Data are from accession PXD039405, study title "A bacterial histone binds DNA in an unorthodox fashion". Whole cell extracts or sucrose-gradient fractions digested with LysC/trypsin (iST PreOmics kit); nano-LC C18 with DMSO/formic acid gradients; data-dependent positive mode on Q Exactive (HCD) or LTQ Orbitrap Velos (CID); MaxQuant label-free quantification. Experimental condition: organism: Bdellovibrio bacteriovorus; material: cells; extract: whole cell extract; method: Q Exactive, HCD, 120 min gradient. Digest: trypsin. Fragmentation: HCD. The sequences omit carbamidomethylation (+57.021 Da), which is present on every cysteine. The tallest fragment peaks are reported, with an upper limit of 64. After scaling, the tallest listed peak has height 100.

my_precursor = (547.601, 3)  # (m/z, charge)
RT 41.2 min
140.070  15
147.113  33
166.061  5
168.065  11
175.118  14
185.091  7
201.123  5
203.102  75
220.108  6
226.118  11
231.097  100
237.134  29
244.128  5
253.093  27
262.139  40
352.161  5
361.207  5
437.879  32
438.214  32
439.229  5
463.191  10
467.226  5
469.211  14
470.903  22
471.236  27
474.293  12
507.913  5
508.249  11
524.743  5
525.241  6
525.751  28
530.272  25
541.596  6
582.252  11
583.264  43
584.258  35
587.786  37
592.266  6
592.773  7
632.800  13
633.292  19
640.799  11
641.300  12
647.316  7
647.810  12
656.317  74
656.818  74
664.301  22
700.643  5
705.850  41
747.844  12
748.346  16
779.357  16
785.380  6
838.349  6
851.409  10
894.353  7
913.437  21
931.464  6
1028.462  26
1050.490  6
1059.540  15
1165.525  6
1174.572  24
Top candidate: TEVHDQGERDLVDK, confident, 99%
Bonds covered: 8 of 13; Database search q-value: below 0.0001; Source protein: Methyl-accepting chemotaxis protein (trg, Q6MJZ4); Position in protein: 30-43
Marked peaks: 147.113 y1, 262.139 y2, 361.207 y3, 474.293 y4, 1059.540 y9, 530.272 y9++, 1174.572 y10, 587.786 y10++, 656.317 y11++, 437.879 y11+++, 705.850 y12++, 470.903 y12+++, 231.097 b2, 467.226 b4, 582.252 b5, 584.258 b10++, 640.799 b11++, 747.844 b13++, 244.128 y2-H2O, 647.316 y11-H2O++, 647.810 y11-NH3++, 203.102 a2, 439.229 a4, 541.596 precursor-H2O+++, 237.134 internal-VH, 253.093 internal-HD, 352.161 internal-VHD, 438.214 y11+++ 13C, 471.236 y12+++ 13C, 641.300 b11++ 13C, 656.818 y11++ 13C, 748.346 b13++ 13C